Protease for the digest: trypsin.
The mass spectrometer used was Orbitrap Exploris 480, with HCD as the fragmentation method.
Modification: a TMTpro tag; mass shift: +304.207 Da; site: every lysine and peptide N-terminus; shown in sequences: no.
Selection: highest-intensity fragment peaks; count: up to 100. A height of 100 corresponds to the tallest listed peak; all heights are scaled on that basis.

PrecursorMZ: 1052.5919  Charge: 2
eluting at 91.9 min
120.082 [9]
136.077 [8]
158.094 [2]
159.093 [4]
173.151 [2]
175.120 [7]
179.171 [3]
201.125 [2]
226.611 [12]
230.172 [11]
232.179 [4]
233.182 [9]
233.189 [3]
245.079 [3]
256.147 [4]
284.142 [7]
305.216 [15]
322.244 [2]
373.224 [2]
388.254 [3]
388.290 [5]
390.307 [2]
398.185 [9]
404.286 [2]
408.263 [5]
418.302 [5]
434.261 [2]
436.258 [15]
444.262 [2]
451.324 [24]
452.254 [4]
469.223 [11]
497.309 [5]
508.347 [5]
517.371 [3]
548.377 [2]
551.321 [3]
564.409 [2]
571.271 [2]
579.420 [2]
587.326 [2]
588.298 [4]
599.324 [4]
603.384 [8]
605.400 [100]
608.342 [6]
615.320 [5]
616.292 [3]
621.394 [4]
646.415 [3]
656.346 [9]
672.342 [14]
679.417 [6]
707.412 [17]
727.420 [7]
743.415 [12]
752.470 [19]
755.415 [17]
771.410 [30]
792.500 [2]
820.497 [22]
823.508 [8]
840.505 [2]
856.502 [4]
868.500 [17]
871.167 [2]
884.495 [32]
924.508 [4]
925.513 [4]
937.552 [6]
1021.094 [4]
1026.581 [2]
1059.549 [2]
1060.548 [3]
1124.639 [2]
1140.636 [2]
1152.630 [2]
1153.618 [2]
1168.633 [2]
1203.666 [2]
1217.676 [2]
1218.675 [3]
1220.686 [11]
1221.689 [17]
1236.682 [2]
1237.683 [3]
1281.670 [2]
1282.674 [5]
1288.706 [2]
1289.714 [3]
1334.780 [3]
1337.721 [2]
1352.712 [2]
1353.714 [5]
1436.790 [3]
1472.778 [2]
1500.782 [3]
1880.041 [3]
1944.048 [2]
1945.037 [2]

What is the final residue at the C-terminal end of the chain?
K = lysine.

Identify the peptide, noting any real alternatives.
M[Oxidation]YGVLPWNAFPGK [99%]

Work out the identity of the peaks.
imm. F	120.082
imm. Y	136.077
imm. W	159.093
PW-CO internal	256.147
PW internal	284.142
whole tag	305.216
PWN internal	398.185
y1+	451.324
b1+	452.254
PWNA internal	469.223
y2+	508.347
b2-CH4SO+	551.321
a2+	587.326
y3+	605.400
b3-CH4SO+	608.342
b2+	615.320
PWNAF internal	616.292
b3+	672.342
b4-CH4SO+	707.412
a4+	743.415
y4+	752.470
b4+	771.410
b5-CH4SO+	820.497
y5+	823.508
a5+	856.502
b5+	884.495
y6+	937.552
y8-NH3+	1203.666
b8-CH4SO+	1217.676
b8-CH4SO+ iso1	1218.675
y8+	1220.686
y8+ iso1	1221.689
b8+	1281.670
b9-CH4SO+	1288.706
b9-CH4SO+ iso1	1289.714
b9+	1352.712

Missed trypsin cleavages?
Missed cleavages: none.

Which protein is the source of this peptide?
Myelin proteolipid protein (Plp1, P60202), residues 206 to 218.